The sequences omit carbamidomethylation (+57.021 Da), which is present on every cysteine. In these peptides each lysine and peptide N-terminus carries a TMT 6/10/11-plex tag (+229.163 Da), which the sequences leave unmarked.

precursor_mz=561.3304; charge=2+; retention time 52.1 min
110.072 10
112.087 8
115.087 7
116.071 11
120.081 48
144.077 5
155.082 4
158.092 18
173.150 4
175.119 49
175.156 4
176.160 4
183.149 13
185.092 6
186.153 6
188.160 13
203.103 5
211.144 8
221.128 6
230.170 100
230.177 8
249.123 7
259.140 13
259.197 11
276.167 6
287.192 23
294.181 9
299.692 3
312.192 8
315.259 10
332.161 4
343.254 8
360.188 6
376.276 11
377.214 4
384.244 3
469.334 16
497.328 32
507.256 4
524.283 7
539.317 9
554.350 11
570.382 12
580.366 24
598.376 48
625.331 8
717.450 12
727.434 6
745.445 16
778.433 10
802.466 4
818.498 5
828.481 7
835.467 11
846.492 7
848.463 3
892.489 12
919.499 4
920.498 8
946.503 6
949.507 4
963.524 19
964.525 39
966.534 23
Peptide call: GPLTFTTR - 99%
Mass error: +1.7 ppm; Share of listed intensity explained: 68%; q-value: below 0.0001; Taxon: Homo sapiens; Precursor neutral mass: 1120.646 Da
Matched peaks: imm. R-NH3 (112.087), imm. F (120.081), y1-NH3 (158.092), y1 (175.119), PL-CO internal (183.149), TT-H2O internal (185.092), TT internal (203.103), PL internal (211.144), TF-CO internal (221.128), whole tag (230.170), TF internal (249.123), y2-NH3 (259.140), a1 (259.197), y2 (276.167), b1 (287.192), PLT-H2O internal (294.181), PLT internal (312.192), y3-NH3 (360.188), y3 (377.214), b2 (384.244), a3 (469.334), b3 (497.328), y4-NH3 (507.256), y4 (524.283), a4 (570.382), b4-H2O (580.366), b4 (598.376), y5 (625.331), a5 (717.450), b5-H2O (727.434), b5 (745.445), a6 (818.498), b6-H2O (828.481), y7 (835.467), b6 (846.492)

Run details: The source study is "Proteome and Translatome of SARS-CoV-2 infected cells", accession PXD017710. The biological material was derived from Homo sapiens. Cleavage enzyme: trypsin. Acquisition details: instrument Q Exactive HF, fragmentation HCD.